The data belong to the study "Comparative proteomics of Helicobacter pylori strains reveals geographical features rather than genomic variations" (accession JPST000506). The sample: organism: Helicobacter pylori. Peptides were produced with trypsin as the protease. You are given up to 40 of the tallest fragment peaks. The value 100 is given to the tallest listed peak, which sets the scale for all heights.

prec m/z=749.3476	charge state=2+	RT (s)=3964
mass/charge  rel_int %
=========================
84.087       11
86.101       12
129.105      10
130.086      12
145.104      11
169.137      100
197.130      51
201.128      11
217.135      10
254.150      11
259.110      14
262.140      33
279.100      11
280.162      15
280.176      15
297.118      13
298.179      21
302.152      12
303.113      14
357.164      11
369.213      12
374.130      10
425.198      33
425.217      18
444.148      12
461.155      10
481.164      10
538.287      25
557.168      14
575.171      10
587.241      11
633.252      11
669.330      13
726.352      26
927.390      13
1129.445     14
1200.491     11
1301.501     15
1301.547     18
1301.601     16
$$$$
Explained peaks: 262.14 [y2 +DK]; 425.20 [y3 +Y]; 538.29 [y4 +I]; 669.33 [y5 +M]; 726.35 [y6 +G]; 1301.55 [y12]; 197.13 [b2 +PV]; 298.18 [b3 +T]; 369.21 [b4 +A]; 130.09 [y1-NH3]; 280.16 [b3-H2O]; 169.14 [a2]; 279.10 [int(YD)]; 302.15 [int(GMI)]; 303.11 [int(NGM)]; 374.13 [int(DSNG)]
Top candidate: PVTASDSNGMIYDK
Match confidence: 0.99
Chemical formula: C63H100N16O24S | Calculated mass: 1496.6817 Da | Precursor error: -0.7 ppm | Share of listed intensity explained: 58% | Bonds covered: 8 of 13 | Protein: NADP-specific glutamate dehydrogenase (gdhA, P55990) | Position in protein: 254-267 | Taxon: Helicobacter pylori | Measured neutral mass: 1496.681 Da | Residues whose order the peaks leave open: P1-V2, S5-N8, D13-K14